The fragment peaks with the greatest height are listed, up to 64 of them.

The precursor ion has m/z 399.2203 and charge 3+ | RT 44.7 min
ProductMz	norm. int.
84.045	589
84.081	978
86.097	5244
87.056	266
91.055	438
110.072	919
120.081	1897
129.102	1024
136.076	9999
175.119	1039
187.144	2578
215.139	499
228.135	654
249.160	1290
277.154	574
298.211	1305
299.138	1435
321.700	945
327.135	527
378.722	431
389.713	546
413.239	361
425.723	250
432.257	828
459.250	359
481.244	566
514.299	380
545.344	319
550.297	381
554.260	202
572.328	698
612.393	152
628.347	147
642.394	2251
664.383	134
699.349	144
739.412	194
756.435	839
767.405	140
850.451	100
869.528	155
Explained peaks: 432.257 -> y3 +ERK, 545.344 -> y4 +L, 642.394 -> y5 +P, 321.700 -> y5^2+, 756.435 -> y6 +N, 378.722 -> y6^2+, 869.528 -> y7 +L, 327.135 -> b2 +YY, 554.260 -> b4 +LN, 129.102 -> y1-H2O, 739.412 -> y6-NH3, 299.138 -> a2, 228.135 -> int LN, 249.160 -> int YL-CO, 277.154 -> int YL, 84.045 -> immonium E-H2O, 84.081 -> immonium K-NH3, 86.097 -> immonium L/I, 87.056 -> immonium N, 136.076 -> immonium Y
Best match: YYLNPLERK [0.99]
PTMs: none
Chemical formula: C56H86N14O15
Precursor mass error: -0.5 ppm
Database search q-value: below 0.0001
Precursor neutral mass: 1194.639 Da
Order not shown by the fragments: E7-K9

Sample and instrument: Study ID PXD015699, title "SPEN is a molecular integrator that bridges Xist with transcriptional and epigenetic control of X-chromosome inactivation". The origin of the sample is Mus musculus. Sample conditions: material: nuclear extract; extract: GFP-trap immunoprecipitate. Cleaved with trypsin. Run on Q Exactive HF-X, fragmented with HCD.